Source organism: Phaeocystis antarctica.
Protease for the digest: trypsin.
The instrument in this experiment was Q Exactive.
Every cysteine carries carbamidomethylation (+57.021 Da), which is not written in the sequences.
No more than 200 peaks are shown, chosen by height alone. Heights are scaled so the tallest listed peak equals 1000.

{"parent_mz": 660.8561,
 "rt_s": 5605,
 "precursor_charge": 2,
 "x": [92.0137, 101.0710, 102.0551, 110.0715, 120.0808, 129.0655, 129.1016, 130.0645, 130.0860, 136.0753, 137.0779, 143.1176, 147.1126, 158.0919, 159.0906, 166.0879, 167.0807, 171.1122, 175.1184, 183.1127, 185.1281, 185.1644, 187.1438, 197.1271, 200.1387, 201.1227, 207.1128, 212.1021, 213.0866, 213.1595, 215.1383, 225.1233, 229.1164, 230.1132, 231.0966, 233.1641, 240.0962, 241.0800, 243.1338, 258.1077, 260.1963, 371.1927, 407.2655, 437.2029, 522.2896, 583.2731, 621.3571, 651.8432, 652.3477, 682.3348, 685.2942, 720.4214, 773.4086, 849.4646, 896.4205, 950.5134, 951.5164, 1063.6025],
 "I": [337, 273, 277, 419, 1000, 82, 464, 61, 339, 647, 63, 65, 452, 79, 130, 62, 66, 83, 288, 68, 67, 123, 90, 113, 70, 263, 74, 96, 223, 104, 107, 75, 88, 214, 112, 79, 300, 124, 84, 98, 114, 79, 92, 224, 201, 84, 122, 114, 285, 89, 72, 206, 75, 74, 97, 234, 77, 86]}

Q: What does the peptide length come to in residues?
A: Residues: 11.

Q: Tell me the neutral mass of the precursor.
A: From (m/z − 1.00728) × 2 we get 1319.698 Da.

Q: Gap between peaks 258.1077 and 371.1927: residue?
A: Gap of 113.0850 observed, consistent with residue mass 113.0841 for leucine or isoleucine (L/I).

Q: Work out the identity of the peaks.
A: 147.11: y1+ +K | 260.20: y2+ +L | 407.27: y3+ +F | 522.29: y4+ +D | 621.36: y5+ +V | 720.42: y6+ +V | 849.46: y7+ +E | 950.51: y8+ +T | 1063.60: y9+ +L | 258.11: b2+ +QE | 371.19: b3+ +L | 129.10: y1-H2O+ | 130.09: y1-NH3+ | 240.10: b2-H2O+ | 241.08: b2-NH3+ | 583.27: b5-H2O+ | 682.33: b6-H2O+ | 896.42: b8-H2O+ | 101.07: a1+ | 230.11: a2+ | 651.84: parent-H2O++ | 652.35: parent-NH3++ | 187.14: int(LT-CO) | 197.13: int(LT-H2O) | 201.12: int(EV-CO) | 213.09: int(TE-H2O) | 215.14: int(LT) | 225.12: int(EL-H2O) | 229.12: int(EV) | 231.10: int(TE) | 243.13: int(EL) | 102.06: imm(E) | 120.08: imm(F) | 951.52: y8+ M+1

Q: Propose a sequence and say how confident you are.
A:
  QELTEVVDFLK [0.99]

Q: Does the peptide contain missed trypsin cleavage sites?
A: Zero missed sites.

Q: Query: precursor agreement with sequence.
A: Theoretical m/z 660.8559; mass error +0.3 ppm.